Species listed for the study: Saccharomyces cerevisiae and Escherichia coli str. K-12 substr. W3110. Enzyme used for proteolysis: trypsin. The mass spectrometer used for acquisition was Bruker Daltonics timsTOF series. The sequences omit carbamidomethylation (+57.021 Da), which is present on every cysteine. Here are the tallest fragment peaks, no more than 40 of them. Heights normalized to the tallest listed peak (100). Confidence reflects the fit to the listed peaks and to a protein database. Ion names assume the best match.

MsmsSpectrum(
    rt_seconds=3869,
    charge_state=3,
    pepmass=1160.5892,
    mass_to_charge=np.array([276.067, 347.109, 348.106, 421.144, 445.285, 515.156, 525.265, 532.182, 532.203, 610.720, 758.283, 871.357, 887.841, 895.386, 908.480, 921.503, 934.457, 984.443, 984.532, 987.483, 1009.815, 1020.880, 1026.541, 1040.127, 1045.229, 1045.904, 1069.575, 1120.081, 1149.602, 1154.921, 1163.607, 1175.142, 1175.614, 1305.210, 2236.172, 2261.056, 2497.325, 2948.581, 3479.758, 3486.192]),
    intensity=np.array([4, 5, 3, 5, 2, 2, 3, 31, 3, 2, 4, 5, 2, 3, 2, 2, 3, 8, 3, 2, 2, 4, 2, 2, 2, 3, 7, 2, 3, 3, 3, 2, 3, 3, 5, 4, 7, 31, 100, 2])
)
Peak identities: 2236.172 -> y(22), 1175.142 -> y(23)^2 +I, 1305.210 -> y(25)^2 +IF, 2948.581 -> y(28) +PEL, 1045.229 -> y(30)^3 +GQ, 276.067 -> b(2) +DC, 347.109 -> b(3) +A, 532.182 -> b(5) +GQ, 758.283 -> b(7) +PE, 871.357 -> b(8) +L, 984.443 -> b(9) +I, 515.156 -> b(5)-17, 1154.921 -> precursor-17^3, 3479.758 -> precursor
Candidate peptides: {"DCAGQPELIFIATGSEVELAVAAYEKLTAEGVK": 0.90}
Mods: only the fixed ones
Formula: C154H247N37O52S
Error: -2.4 ppm
Matched intensity: 72%
Cleavages seen: 8 of 32
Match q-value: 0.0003
Observed mass: 3478.746 Da
Order not fixed by the main ion series: D1-C2, G4-Q5, P6-E7, A12-K33